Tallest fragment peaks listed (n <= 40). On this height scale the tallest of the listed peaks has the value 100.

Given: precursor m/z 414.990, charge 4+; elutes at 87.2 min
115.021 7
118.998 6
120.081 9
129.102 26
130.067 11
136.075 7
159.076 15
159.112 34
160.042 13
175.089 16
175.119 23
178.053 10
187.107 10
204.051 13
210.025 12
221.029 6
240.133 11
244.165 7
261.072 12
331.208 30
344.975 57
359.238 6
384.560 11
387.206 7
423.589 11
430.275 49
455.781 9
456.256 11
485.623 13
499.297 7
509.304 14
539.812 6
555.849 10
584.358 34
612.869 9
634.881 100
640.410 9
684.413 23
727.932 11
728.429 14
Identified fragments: y11(2+) at 634.88; y4 at 430.28; SV-28 internal at 159.11; y10(2+) at 584.36; y3 at 331.21; y12(2+) at 684.41; y1 at 175.12; a2 at 175.09; AS internal at 159.08; y14(3+) at 509.30; y13(2+) M+1 at 728.43; y13(3+) at 485.62; y11(3+) at 423.59; y13(2+) at 727.93; y9(2+) at 555.85; SV internal at 187.11; y6 at 640.41
Peptide matches:
1. MASVTGKRWPIVGVR - 99%
Modifications: none
Elemental formula: C74H125N23O18S
Calculated mass: 1655.9294 Da
Matched intensity: 60%
Order taken from the database: K7-W9, P10-I11, G13-V14

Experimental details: Species listed for the study: Homo sapiens and Mus musculus. The peptides result from digestion with trypsin. Measurements were performed with Q Exactive as the instrument.